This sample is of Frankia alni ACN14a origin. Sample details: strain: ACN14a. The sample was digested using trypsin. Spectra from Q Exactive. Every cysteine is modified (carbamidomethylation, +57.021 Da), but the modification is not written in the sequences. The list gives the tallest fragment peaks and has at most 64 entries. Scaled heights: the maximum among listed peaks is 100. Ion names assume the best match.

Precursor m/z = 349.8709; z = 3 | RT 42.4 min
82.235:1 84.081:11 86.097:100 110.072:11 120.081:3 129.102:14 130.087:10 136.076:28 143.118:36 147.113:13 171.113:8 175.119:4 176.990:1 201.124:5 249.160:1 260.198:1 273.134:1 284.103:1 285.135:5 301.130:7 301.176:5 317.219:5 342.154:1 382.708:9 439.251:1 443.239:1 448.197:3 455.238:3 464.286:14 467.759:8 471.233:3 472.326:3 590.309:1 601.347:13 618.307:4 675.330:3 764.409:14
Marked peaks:
84.081 → imm. K-NH3
86.097 → imm. L/I
110.072 → imm. H
120.081 → imm. F
129.102 → y1-H2O
130.087 → y1-NH3
136.076 → imm. Y
143.118 → a2
147.113 → y1
171.113 → b2
260.198 → y2
273.134 → int. YH-CO
285.135 → int. HF
301.130 → int. YH
301.176 → y5++
317.219 → y3
342.154 → int. HFG
382.708 → y6++
439.251 → y7++
448.197 → int. YHF
455.238 → int. HFGL
464.286 → y4
467.759 → y8++
471.233 → int. GLYH
601.347 → y5
764.409 → y6
Sequences that fit:
1. IGLYHFGLK (almost certain)
Monoisotopic mass: 1046.5913 Da | Backbone bonds with an ion: 8 of 8 | Organism: Frankia alni | Measured neutral mass: 1046.591 Da | Order not fixed by the main ion series: none